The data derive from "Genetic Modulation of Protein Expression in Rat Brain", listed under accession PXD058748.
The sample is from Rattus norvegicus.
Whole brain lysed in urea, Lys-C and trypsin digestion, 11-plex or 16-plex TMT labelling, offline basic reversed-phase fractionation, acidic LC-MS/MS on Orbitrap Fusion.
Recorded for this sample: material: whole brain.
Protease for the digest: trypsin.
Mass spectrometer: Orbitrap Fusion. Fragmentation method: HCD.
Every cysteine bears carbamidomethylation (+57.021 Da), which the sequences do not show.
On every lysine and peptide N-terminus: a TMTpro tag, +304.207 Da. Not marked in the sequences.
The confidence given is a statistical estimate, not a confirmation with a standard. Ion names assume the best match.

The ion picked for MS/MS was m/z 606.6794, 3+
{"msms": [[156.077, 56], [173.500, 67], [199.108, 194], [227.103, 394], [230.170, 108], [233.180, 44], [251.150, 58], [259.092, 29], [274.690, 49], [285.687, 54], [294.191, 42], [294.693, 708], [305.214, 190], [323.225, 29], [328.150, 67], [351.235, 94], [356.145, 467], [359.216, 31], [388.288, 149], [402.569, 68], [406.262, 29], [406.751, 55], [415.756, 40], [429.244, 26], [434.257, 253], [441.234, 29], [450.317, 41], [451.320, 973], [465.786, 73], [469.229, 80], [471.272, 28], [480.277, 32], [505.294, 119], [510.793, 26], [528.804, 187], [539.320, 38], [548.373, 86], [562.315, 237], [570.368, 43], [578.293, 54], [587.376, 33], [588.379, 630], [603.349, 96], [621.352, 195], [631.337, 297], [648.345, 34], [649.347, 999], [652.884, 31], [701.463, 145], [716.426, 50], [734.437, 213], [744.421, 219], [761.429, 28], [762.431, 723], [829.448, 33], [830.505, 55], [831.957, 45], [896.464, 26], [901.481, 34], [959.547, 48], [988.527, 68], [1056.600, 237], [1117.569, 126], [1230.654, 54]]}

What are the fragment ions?
451.320 [y1 +K], 588.379 [y2 +H], 294.693 [y2²⁺], 701.463 [y3 +L], 351.235 [y3²⁺], 830.505 [y4 +E], 415.756 [y4²⁺], 959.547 [y5 +E], 480.277 [y5²⁺], 1056.600 [y6 +P], 528.804 [y6²⁺], 434.257 [b1 +E], 505.294 [b2 +A], 562.315 [b3 +G], 649.347 [b4 +S], 762.431 [b5 +I], 988.527 [b7 +PE], 1117.569 [b8 +E], 1230.654 [b9 +L], 570.368 [y2-H2O], 406.751 [y4-H2O²⁺], 471.272 [y5-H2O²⁺], 631.337 [b4-H2O], 744.421 [b5-H2O], 406.262 [a1], 621.352 [a4], 734.437 [a5], 199.108 [internal-PE-CO], 227.103 [internal-PE], 251.150 [internal-LH], 259.092 [internal-EE], 356.145 [internal-PEE], 469.229 [internal-IPEE], 305.214 [whole tag]

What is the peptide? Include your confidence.
EAGSIPEELHK 99%

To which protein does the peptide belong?
Alpha-ketoglutarate-dependent dioxygenase FTO (Fto, Q2A121), residues 53 to 63; it is shared, with other genes numbering 1.

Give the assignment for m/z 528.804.
m/z: 528.804 | Ion: y6²⁺ | Description: the last 6 residues (PEELHK), charge 2+

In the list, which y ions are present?
y1, y2, y3, y4, y5 and y6.